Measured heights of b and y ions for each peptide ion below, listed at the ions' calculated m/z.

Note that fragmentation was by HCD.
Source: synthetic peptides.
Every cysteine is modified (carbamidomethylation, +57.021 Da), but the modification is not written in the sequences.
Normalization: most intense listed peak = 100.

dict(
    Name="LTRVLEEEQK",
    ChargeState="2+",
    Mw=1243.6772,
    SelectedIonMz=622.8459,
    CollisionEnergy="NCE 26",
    peakList=[(147.113,30,"y1"),(215.139,3,"b2"),(275.171,43,"y2"),(371.240,8,"b3"),(404.214,12,"y3"),(470.309,3,"b4"),(485.764,10,"b8^2"),(515.780,3,"y8^2"),(533.257,17,"y4"),(549.793,4,"b9^2"),(583.393,16,"b5"),(662.299,9,"y5"),(712.435,37,"b6"),(775.383,4,"y6"),(841.478,37,"b7"),(874.452,9,"y7"),(970.520,100,"b8"),(1098.579,54,"b9")]
)

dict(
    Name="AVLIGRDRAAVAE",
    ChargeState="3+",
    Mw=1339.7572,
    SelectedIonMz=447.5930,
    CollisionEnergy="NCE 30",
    peakList=[(171.113,10,"b2"),(284.197,1,"b3"),(441.269,3,"b8^2"),(472.749,3,"y9^2"),(476.788,5,"b9^2"),(512.307,3,"b10^2"),(529.291,17,"y10^2"),(561.841,9,"b11^2"),(585.833,100,"y11^2"),(616.341,2,"y6"),(635.367,10,"y12^2")]
)

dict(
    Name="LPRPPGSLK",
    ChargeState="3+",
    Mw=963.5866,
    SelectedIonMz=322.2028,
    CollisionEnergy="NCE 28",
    peakList=[(147.113,26,"y1"),(260.197,5,"y2"),(299.682,2,"y6^2"),(347.229,2,"y3"),(353.206,2,"b7^2"),(367.245,1,"b3"),(377.732,7,"y7^2"),(404.250,13,"y4"),(426.259,100,"y8^2"),(501.303,5,"y5"),(598.356,22,"y6"),(705.404,20,"b7"),(754.457,2,"y7")]
)

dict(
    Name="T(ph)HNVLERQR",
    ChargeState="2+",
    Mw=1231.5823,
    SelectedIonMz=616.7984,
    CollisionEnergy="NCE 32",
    peakList=[(175.119,13,"y1"),(303.178,4,"y2"),(457.762,8,"y7^2"),(459.279,13,"y3"),(526.291,100,"y8^2"),(800.474,5,"y6"),(914.517,5,"y7")]
)

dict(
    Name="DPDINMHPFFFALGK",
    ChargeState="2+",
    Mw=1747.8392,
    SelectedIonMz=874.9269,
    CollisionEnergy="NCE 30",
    peakList=[(147.113,18,"y1"),(204.134,42,"y2"),(213.087,22,"b2"),(317.218,25,"y3"),(328.114,52,"b3"),(388.255,17,"y4"),(441.198,10,"b4"),(555.241,16,"b5"),(654.832,12,"y11^2"),(681.303,11,"b11^2"),(686.281,15,"b6"),(711.374,26,"y12^2"),(817.413,100,"y14^2"),(823.340,37,"b7"),(829.461,10,"y7"),(926.513,88,"y8"),(1063.572,31,"y9"),(1308.656,34,"y11"),(1421.740,11,"y12")]
)

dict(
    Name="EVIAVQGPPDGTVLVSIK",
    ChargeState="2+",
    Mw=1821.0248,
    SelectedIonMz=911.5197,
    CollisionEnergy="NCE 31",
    peakList=[(147.113,7,"y1"),(229.118,59,"b2"),(342.202,52,"b3"),(347.229,20,"y3"),(413.239,78,"b4"),(446.297,10,"y4"),(512.308,16,"b5"),(559.381,18,"y5"),(563.329,24,"y11^2"),(658.450,6,"y6"),(697.388,5,"b7"),(816.519,22,"y8"),(1028.599,16,"y10"),(1125.651,87,"y11"),(1182.673,100,"y12"),(1310.731,16,"y13"),(1409.800,10,"y14"),(1480.837,7,"y15")]
)

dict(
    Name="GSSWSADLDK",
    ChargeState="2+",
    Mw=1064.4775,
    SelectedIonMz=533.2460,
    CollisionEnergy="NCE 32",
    peakList=[(145.061,8,"b2"),(147.113,10,"y1"),(232.093,1,"b3"),(262.140,16,"y2"),(375.224,14,"y3"),(417.703,4,"y7^2"),(490.251,12,"y4"),(561.288,22,"y5"),(648.320,100,"y6"),(834.399,29,"y7"),(921.431,15,"y8")]
)

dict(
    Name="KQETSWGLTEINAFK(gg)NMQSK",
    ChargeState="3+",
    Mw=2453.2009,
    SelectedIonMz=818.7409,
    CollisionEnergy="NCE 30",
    peakList=[(147.113,22,"y1"),(234.145,45,"y2"),(257.161,6,"b2"),(362.203,12,"y3"),(386.203,13,"b3"),(425.216,9,"y6^2"),(487.251,10,"b4"),(493.244,26,"y4"),(498.750,31,"y7^2"),(516.261,15,"b9^2"),(534.269,20,"y8^2"),(574.283,8,"b5"),(580.783,13,"b10^2"),(591.290,19,"y9^2"),(607.287,57,"y5"),(647.832,12,"y10^2"),(712.354,8,"y11^2"),(729.865,21,"b13^2"),(760.362,25,"b6"),(817.384,48,"b7"),(819.419,100,"y13^2"),(847.930,8,"y14^2"),(849.425,62,"y6"),(930.468,56,"b8"),(996.493,81,"y7"),(1031.516,21,"b9"),(1067.530,63,"y8"),(1160.558,64,"b10"),(1163.560,12,"y19^2"),(1181.573,83,"y9"),(1273.642,12,"b11"),(1294.657,17,"y10")]
)

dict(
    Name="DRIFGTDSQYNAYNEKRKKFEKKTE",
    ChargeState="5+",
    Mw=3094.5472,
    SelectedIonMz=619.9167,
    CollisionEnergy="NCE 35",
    peakList=[(148.060,93,"y1"),(249.108,63,"y2"),(261.141,6,"y6^3"),(272.135,52,"b2"),(345.682,7,"b6^2"),(377.203,41,"y3"),(385.219,56,"b3"),(403.196,3,"b7^2"),(441.270,4,"y10^3"),(446.712,14,"b8^2"),(505.298,23,"y4"),(522.298,18,"y12^3"),(532.288,94,"b4"),(576.653,30,"y13^3"),(589.309,100,"b5"),(597.354,5,"y9^2"),(600.332,62,"y14^3"),(634.341,14,"y5"),(638.346,80,"y15^3"),(661.401,24,"y10^2"),(690.357,53,"b6"),(692.701,82,"y16^3"),(725.922,11,"y11^2"),(735.387,8,"y17^3"),(764.397,13,"y18^3"),(781.409,15,"y6"),(782.944,40,"y12^2"),(805.384,95,"b7"),(864.476,50,"y13^2"),(892.416,19,"b8"),(899.994,46,"y14^2"),(957.016,36,"y15^2"),(1020.474,25,"b9"),(1038.547,22,"y16^2")]
)